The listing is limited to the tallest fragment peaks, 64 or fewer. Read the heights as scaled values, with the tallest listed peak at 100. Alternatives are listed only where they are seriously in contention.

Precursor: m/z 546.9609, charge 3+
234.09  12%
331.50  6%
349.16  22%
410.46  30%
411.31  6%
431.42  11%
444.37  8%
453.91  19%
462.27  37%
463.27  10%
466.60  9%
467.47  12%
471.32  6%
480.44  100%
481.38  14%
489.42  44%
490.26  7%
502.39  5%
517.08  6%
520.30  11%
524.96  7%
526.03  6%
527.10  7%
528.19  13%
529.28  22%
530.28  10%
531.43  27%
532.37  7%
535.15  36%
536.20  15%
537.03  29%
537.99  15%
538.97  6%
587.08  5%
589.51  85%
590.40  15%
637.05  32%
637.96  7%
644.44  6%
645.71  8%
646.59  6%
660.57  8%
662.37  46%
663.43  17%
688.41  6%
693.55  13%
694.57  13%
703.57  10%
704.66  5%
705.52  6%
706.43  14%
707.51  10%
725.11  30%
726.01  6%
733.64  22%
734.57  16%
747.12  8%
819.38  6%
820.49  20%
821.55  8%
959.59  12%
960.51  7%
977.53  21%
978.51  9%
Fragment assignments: 234.09 -> y2, 349.16 -> y3, 410.46 -> b8^2+, 453.91 -> b9^2+, 462.27 -> y4, 463.27 -> y4 M+1, 467.47 -> y9^2+, 480.44 -> b10-H2O^2+, 489.42 -> b10^2+, 517.08 -> y10^2+, 520.30 -> b5, 537.03 -> b11-H2O^2+, 589.51 -> b12^2+, 637.05 -> b13-H2O^2+, 644.44 -> y6-H2O, 660.57 -> y13-H2O^2+, 662.37 -> y6, 663.43 -> y6 M+1, 688.41 -> b7-H2O, 703.57 -> b14^2+, 706.43 -> b7, 725.11 -> y14-H2O^2+, 747.12 -> b15^2+, 819.38 -> b8, 820.49 -> y8, 821.55 -> y8 M+1, 977.53 -> b10, 978.51 -> b10 M+1
Interpretation: TAEFASVLSALSIDSK - 99%
PTMs: none | Calculated monoisotopic mass: 1637.8512 Da | Explained intensity: 63% | Bond coverage: 10 of 15 | Neutral mass: 1637.861 Da | Residues whose order the peaks leave open: T1-A5, L11-S12

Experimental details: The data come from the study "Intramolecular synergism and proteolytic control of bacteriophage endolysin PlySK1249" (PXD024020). Species listed for the study: Streptococcus agalactiae FSL S3-026 and Streptococcus dysgalactiae subsp. equisimilis SK1249. Proteins were subjected to digestion with trypsin. Low-resolution MS/MS; allow 0.5 m/z on fragment masses.